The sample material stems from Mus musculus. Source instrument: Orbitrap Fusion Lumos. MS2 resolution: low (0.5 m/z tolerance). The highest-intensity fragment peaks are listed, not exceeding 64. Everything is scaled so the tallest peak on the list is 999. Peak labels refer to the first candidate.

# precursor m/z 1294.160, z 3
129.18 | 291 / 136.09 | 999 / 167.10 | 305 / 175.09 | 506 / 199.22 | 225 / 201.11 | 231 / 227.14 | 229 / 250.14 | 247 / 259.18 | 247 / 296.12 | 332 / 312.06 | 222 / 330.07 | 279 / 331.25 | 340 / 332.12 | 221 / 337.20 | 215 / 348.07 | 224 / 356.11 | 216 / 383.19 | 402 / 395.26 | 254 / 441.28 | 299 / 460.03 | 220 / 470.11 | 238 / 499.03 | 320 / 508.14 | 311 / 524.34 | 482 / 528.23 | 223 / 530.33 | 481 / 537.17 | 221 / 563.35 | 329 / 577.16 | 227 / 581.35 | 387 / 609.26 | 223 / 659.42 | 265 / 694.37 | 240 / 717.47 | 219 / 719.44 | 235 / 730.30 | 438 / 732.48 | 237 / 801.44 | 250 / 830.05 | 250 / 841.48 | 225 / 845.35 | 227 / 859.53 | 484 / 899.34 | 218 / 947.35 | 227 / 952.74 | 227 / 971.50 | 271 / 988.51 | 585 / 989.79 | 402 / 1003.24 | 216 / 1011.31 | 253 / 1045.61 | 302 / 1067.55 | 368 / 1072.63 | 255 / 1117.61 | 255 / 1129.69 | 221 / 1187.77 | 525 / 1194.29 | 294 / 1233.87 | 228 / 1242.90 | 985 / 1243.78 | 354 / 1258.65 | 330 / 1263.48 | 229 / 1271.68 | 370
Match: unidentified